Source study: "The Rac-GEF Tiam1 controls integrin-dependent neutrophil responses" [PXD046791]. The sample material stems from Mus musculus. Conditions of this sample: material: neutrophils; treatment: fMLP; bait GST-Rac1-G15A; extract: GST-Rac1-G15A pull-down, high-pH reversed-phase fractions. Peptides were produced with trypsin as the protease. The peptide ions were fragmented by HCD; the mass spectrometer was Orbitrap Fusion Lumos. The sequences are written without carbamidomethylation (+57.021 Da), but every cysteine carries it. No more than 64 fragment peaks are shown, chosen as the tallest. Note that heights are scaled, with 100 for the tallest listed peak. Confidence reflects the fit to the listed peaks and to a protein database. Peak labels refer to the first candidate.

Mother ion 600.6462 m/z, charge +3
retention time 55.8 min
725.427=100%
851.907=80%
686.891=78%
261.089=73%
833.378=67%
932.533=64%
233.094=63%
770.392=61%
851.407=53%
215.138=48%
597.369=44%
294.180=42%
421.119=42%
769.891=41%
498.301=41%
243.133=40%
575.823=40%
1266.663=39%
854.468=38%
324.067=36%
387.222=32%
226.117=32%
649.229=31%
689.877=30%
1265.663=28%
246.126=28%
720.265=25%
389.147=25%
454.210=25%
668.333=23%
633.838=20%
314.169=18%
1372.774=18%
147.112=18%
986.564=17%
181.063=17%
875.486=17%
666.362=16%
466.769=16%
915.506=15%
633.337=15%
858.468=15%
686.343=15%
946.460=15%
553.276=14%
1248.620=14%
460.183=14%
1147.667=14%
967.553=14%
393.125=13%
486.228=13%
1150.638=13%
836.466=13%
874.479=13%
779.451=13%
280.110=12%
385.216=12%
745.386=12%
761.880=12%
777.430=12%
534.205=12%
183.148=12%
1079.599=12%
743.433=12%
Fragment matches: y3 +D(-h2o)IR 385.22, y4 +L 498.30, y5 +V 597.37, y7 +GA 725.43, y8 +E 854.47, y9 +L 967.55, b4 486.23, b6 +IS 686.34, b7 +M(ox) 833.38, b8 +L 946.46, y8-H2O 836.47, b6-H2O 668.33, int(AEI) 314.17
Peptide call: ERAEISM(ox)LEGAVLD(-h2o)IR
How sure: good
Modifications: oxidation on M7 and dehydration on D14
Theoretical neutral mass: 1798.9247 Da
Share of listed intensity explained: 22%
Backbone bonds with an ion: 8 of 15
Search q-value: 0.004
Protein match: Glutathione S-transferase class-mu 26 kDa isozyme (P08515)
Taxon: Schistosoma japonicum
Precursor neutral mass: 1798.917 Da